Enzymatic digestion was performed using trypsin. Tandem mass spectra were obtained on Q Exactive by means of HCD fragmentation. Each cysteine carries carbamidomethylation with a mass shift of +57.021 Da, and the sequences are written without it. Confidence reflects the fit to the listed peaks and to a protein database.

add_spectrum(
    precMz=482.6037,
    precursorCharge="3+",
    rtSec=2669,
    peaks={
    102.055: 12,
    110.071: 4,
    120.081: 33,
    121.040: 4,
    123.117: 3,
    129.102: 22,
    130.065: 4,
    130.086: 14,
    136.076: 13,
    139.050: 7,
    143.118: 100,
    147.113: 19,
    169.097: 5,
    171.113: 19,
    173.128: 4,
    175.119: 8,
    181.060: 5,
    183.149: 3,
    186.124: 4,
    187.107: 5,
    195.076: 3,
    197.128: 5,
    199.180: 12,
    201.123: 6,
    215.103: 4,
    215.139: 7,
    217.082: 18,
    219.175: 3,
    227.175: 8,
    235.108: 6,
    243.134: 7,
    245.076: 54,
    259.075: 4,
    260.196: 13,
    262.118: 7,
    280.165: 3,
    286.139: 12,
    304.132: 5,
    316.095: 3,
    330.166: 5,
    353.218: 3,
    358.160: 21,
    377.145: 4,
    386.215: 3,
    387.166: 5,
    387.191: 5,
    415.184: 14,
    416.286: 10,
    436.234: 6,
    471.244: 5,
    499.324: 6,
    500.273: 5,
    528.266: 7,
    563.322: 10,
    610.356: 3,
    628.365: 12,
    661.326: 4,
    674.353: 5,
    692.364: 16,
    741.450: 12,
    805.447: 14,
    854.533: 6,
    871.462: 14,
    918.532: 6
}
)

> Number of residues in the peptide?
13 amino acid residues.

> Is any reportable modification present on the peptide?
Reportable modification: yes; oxidation on M9.

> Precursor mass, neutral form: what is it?
1444.789 Da, where the mass equals 3 times (m/z − 1.00728).

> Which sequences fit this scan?
GIDEILLEM(ox)GVLK (confidence 0.99)

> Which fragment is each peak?
143.118 -> a2, 129.102 -> y1-H2O, 358.160 -> internal-IDE, 171.113 -> b2, 147.113 -> y1, 692.364 -> y6, 805.447 -> y7, 415.184 -> b4, 130.086 -> y1-NH3, 260.196 -> y2, 628.365 -> y6-CH4SO, 286.139 -> b3, 741.450 -> y7-CH4SO, 102.055 -> Imm-E, 416.286 -> y4, 563.322 -> y5, 528.266 -> b5, 918.532 -> y8, 499.324 -> y5-CH4SO, 854.533 -> y8-CH4SO, 304.132 -> internal-M(ox)GV, 674.353 -> y6-H2O, 471.244 -> internal-IDEI, 500.273 -> a5

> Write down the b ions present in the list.
b2, b3, b4 and b5.

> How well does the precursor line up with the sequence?
Against the calculated m/z of 482.6022, the error is +3.1 ppm.

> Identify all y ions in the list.
y1, y2, y4, y5, y6, y7 and y8.

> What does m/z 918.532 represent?
The ion y8 gives the peak at m/z 918.532; it corresponds to the last 8 residues (LLEMGVLK), charge 1+.